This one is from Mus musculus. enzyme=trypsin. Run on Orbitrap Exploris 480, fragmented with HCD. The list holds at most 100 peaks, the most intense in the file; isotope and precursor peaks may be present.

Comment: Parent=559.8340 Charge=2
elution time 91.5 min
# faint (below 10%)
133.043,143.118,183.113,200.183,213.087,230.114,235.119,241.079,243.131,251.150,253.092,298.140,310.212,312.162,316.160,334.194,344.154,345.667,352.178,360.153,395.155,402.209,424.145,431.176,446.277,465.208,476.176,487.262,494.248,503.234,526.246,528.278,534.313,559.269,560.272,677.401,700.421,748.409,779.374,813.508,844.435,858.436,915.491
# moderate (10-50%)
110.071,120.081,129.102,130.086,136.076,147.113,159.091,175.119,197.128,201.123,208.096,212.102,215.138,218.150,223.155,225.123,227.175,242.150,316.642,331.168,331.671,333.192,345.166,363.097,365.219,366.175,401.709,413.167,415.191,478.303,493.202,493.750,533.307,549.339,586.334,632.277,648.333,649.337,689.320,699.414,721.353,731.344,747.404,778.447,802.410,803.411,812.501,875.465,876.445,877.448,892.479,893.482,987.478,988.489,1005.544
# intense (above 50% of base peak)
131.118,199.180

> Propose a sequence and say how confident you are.
1) LINTQAIFAK	99%

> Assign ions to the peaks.
a2 = 199.180; y8 = 892.479; y1 = 147.113; y1-H2O = 129.102; y1-NH3 = 130.086; NTQA internal = 415.191; y3 = 365.219; b2 = 227.175; imm F = 120.081; y8 isotope = 893.482; y5 = 549.339; y7 = 778.447; y4 = 478.303; y2 = 218.150; y8-NH3 = 875.465; y2-NH3 = 201.123; NTQ internal = 344.154; y6 = 677.401; a2 isotope = 200.183
Further peaks fit a co-eluting peptide: DHLHEVLLC[+57.0215]SDLVK, 3+, precursor 559.96. Ions: b2 = 253.092; b3 = 366.175; b4 = 503.234; b5 = 632.277; y6 = 721.353; b6 = 731.344; b7 = 844.435